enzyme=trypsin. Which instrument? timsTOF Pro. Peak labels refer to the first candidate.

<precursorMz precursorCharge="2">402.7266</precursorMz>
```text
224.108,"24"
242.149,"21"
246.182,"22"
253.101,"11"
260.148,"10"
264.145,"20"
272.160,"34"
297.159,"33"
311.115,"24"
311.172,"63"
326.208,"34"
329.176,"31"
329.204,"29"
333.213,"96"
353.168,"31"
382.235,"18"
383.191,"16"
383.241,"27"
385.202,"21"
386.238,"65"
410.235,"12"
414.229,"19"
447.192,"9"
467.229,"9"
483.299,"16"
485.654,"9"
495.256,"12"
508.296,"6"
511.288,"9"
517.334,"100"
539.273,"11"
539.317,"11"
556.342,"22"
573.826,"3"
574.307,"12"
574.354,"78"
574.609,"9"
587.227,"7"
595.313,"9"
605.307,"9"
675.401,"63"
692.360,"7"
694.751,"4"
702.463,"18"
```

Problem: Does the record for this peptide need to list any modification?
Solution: No, nothing to report.

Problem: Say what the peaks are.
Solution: 246.182 -> y2, 333.213 -> y3, 517.334 -> y5, 574.354 -> y6, 675.401 -> y7, 386.238 -> y4-H2O, 556.342 -> y6-H2O, 329.204 -> y7-H2O 2+, 383.191 -> b4-H2O, 242.149 -> int GIA, 272.160 -> int TGI

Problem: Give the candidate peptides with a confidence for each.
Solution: ETGIASVK [98%]

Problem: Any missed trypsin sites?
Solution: It has none.

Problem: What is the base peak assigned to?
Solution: The ion y5 gives the peak at m/z 517.334; it corresponds to the last 5 residues (IASVK), charge 1+.

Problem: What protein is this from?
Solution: UPF0339 protein YegP (yegP, Q8X7I0), residues 91 to 98.

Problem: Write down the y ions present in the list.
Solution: y2, y3, y5, y6 and y7.